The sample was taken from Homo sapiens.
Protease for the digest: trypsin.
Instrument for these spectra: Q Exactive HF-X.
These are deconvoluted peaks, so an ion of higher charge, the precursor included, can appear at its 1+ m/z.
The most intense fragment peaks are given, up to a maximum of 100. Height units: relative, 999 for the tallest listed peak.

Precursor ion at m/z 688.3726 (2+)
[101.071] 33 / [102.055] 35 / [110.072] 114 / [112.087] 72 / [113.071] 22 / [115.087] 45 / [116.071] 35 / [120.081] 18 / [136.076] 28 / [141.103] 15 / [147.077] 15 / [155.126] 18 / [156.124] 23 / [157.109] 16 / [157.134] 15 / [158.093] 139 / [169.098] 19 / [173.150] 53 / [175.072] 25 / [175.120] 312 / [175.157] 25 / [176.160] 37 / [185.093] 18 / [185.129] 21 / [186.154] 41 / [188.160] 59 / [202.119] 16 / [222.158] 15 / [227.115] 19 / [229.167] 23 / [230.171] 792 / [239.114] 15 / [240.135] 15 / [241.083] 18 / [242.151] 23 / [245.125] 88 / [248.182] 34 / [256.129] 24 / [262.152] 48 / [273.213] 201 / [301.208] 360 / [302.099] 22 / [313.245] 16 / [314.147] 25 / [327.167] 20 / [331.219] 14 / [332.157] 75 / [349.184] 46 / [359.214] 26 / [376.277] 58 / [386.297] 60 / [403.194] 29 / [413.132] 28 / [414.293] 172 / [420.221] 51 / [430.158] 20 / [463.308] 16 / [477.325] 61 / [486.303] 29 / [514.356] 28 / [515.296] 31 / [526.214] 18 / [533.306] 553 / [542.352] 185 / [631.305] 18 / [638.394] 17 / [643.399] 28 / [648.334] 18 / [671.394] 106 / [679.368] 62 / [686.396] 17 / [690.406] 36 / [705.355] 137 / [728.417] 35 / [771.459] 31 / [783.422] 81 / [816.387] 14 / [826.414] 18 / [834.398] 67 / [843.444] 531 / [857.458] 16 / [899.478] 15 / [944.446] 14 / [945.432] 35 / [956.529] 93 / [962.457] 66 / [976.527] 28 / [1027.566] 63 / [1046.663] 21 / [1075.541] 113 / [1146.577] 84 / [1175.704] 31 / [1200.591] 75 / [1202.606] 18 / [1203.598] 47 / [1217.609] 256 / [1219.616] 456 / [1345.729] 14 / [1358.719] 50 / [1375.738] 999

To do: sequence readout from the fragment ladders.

Taking the precursor at m/z 688.3726 with its charge of 2+, we get a neutral mass of 1374.731 Da.

y ions: C-terminus first, starting mass water plus a proton (19.018):
y1 175.120: +156.102 = R
y2 262.152: +87.032 = S
y3 349.184: +87.032 = S
y4 420.221: +71.037 = A
y5 533.306: +113.085 = L/I
y6 648.334: +115.028 = D
y7 705.355: +57.021 = G
y8 834.398: +129.043 = E
y9 962.457: +128.059 = Q
y10 1075.541: +113.084 = L/I
MH+ minus the last y ion: 300.20 = A with the terminal +229.16

b series, N-terminal residue first, counted from a proton (1.007):
b1 301.208: +300.201 = A with the terminal +229.16
b2 414.293: +113.085 = L/I
b3 542.352: +128.059 = Q
b4 671.394: +129.042 = E
b5 728.417: +57.023 = G
b6 843.444: +115.027 = D
b7 956.529: +113.085 = L/I
b8 1027.566: +71.037 = A
Gap between the last b ion and the whole peptide (MH+, less water): 330.16 = an open gap

Calculated mass 1374.731 Da; matched peptide (tmt)-ALQEGDLASSR. The mass differences alone cannot distinguish L from I.

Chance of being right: 99%
Ions assigned: 175.120 [y(1)], 262.152 [y(2)], 349.184 [y(3)], 420.221 [y(4)], 533.306 [y(5)], 648.334 [y(6)], 705.355 [y(7)], 834.398 [y(8)], 962.457 [y(9)], 1075.541 [y(10)], 301.208 [b(1)], 414.293 [b(2)], 542.352 [b(3)], 671.394 [b(4)], 728.417 [b(5)], 843.444 [b(6)], 956.529 [b(7)], 1027.566 [b(8)], 157.109 [y(1)-H2O], 158.093 [y(1)-NH3], 245.125 [y(2)-NH3], 332.157 [y(3)-NH3], 403.194 [y(4)-NH3], 515.296 [y(5)-H2O], 631.305 [y(6)-NH3], 816.387 [y(8)-H2O], 944.446 [y(9)-H2O], 945.432 [y(9)-NH3], 826.414 [b(6)-NH3], 273.213 [a(1)], 386.297 [a(2)], 514.356 [a(3)], 643.399 [a(4)], 679.368 [p-H2O 2+], 1375.738 [p], 147.077 [int SS-CO], 157.134 [int LA-CO], 175.072 [int SS], 185.129 [int LA], 242.151 [int LQ], 302.099 [int EGD], 430.158 [int QEGD], 101.071 [imm Q], 102.055 [imm E], 112.087 [imm R-NH3], 230.171 [whole tag]